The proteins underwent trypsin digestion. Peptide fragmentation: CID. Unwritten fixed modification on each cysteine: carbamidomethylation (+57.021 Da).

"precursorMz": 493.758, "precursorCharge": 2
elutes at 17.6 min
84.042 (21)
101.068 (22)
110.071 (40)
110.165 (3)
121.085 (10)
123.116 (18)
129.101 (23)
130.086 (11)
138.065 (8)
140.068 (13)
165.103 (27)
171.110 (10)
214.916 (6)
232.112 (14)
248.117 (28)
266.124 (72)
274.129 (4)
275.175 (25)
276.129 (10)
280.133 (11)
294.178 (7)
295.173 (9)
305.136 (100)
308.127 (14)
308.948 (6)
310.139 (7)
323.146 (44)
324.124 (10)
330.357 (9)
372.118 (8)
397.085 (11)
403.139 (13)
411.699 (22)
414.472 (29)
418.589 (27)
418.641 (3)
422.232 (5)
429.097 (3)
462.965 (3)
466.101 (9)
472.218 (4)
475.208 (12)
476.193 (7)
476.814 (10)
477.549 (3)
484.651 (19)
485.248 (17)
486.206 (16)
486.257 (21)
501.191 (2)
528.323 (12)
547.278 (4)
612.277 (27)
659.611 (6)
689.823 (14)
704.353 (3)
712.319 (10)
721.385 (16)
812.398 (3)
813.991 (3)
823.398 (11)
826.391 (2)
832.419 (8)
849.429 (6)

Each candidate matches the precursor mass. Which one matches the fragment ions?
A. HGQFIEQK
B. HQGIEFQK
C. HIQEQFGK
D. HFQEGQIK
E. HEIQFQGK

Which one? B, HQGIEFQK. Matches (b and y ions) = 2 for A, 5 for B, 0 for C, 0 for D and 0 for E.

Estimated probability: 85%
Identified fragments: 275.18 [y2], 422.23 [y3], 721.39 [y6], 266.12 [b2], 323.15 [b3], 129.10 [y1-H2O], 130.09 [y1-NH3], 704.35 [y6-NH3], 832.42 [y7-NH3], 248.12 [b2-H2O], 305.14 [b3-H2O], 274.13 [b5-H2O 2+], 411.70 [b7-H2O 2+], 485.25 [prec-NH3 2+], 171.11 [int. GI], 110.07 [immonium H]